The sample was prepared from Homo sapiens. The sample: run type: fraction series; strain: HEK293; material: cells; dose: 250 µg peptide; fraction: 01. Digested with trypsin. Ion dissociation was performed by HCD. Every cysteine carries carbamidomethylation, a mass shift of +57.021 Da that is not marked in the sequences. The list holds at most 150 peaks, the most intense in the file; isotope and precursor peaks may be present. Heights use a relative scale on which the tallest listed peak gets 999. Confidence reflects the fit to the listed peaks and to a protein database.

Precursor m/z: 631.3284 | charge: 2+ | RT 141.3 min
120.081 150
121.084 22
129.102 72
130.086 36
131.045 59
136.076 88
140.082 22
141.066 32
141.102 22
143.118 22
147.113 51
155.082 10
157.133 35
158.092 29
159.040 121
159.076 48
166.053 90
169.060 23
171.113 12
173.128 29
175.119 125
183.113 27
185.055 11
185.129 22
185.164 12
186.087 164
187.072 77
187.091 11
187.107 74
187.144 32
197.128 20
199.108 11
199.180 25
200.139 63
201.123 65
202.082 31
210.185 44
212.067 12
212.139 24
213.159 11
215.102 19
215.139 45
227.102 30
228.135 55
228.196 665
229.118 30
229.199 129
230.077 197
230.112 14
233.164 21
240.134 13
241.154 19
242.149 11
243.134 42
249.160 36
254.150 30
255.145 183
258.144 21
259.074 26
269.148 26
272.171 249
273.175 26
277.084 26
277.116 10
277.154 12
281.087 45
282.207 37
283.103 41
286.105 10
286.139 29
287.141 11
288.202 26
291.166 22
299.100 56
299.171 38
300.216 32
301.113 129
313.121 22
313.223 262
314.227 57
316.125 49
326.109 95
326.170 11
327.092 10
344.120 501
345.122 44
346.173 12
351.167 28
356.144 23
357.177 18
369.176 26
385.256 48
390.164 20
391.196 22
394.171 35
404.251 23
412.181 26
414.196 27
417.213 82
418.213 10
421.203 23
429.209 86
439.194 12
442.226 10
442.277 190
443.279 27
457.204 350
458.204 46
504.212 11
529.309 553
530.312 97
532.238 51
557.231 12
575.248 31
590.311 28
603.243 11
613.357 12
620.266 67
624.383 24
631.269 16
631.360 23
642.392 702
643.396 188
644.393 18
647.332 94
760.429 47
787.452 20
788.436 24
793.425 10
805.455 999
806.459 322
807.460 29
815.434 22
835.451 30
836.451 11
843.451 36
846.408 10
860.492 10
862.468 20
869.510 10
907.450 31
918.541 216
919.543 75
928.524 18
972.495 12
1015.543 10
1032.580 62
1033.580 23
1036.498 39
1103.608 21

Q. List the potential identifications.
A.
1. (+43.01)-DANLYISGLPR [secure, 99%]

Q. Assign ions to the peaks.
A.
* 131.045 = a1
* 136.076 = Imm-Y
* 143.118 = internal-GL-CO
* 158.092 = y1-NH3
* 159.040 = b1
* 171.113 = internal-GL
* 173.128 = internal-IS-CO
* 175.119 = y1
* 183.113 = internal-IS-H2O
* 186.087 = internal-AN
* 187.091 = internal-AN iso1
* 200.139 = internal-NL-CO
* 201.123 = internal-IS
* 202.082 = a2
* 212.067 = b2-H2O
* 228.135 = internal-NL
* 230.077 = b2
* 240.134 = internal-ISG-H2O
* 249.160 = internal-LY-CO
* 255.145 = y2-NH3
* 258.144 = internal-ISG
* 272.171 = y2
* 273.175 = y2 iso1
* 277.154 = internal-LY
* 299.171 = internal-ANL
* 316.125 = a3
* 326.109 = b3-H2O
* 327.092 = b3-NH3
* 344.120 = b3
* 345.122 = b3 iso1
* 385.256 = y3
* 391.196 = internal-NLY
* 429.209 = a4
* 439.194 = b4-H2O
* 442.277 = y4
* 443.279 = y4 iso1
* 457.204 = b4
* 458.204 = b4 iso1
* 529.309 = y5
* 530.312 = y5 iso1
* 603.243 = b5-NH3
* 620.266 = b5
* 624.383 = y6-H2O
* 642.392 = y6
* 643.396 = y6 iso1
* 787.452 = y7-H2O
* 788.436 = y7-NH3
* 805.455 = y7
* 806.459 = y7 iso1
* 807.460 = y7 iso2
* 918.541 = y8
* 919.543 = y8 iso1
* 1032.580 = y9
* 1033.580 = y9 iso1